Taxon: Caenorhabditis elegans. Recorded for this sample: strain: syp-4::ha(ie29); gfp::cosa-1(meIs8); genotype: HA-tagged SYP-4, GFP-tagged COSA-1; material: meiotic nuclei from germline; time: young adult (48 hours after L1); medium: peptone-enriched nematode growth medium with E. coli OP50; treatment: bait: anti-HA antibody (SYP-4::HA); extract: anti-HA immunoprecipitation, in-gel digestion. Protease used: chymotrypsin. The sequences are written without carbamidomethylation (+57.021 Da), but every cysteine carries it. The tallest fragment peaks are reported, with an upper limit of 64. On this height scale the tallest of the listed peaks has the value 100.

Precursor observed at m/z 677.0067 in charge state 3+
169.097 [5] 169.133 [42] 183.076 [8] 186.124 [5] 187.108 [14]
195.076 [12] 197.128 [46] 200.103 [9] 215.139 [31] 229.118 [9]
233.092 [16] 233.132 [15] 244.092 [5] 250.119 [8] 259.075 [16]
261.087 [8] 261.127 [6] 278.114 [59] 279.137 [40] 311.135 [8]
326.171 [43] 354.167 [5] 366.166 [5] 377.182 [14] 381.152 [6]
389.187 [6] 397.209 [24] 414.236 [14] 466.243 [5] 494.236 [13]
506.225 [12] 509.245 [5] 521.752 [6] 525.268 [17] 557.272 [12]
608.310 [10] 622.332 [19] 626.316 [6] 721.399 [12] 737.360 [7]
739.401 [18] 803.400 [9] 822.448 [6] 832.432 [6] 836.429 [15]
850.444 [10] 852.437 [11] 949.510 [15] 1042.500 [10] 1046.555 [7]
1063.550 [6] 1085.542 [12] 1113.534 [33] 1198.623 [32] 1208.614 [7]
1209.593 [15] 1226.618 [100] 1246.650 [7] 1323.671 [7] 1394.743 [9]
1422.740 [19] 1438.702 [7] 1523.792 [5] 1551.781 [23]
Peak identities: y2-CH4SO 215.139, GDA internal 244.092, a2 250.119, b2-NH3 261.087, y2-H2O 261.127, b2 278.114, y2 279.137, PVE internal 326.171, b3 377.182, HGDA internal 381.152, y3-H2O 389.187, DAIP internal 397.209, y4-CH4SO 414.236, b4 506.225, b9(2+) 521.752, PVEAQ internal 525.268, b10(2+) 557.272, y7-CH4SO 739.401, y7 803.400, b7-H2O 852.437, b9 1042.500, a10 1085.542, b10 1113.534, a11 1198.623, b11-H2O 1208.614, b11-NH3 1209.593, b11 1226.618, b12 1323.671, a13 1394.743, b13 1422.740, y14 1523.792, b14 1551.781
Leading candidate: YNVEVKHGDAIPVEAQM(ox)L
ID confidence: confident
PTMs: oxidation on M17; Molecular formula: C89H141N23O29S; Monoisotopic mass: 2027.9986 Da; Precursor error: -0.2 ppm; Bond coverage: 10 of 17; Source protein: Peptidase C1A papain C-terminal domain-containing protein (cpr-9, Q20950); Observed mass: 2027.998 Da; Cleavage: one end was not made by the enzyme; Residues whose order the peaks leave open: Y1-N2, V5-D9, A15-Q16, M17-L18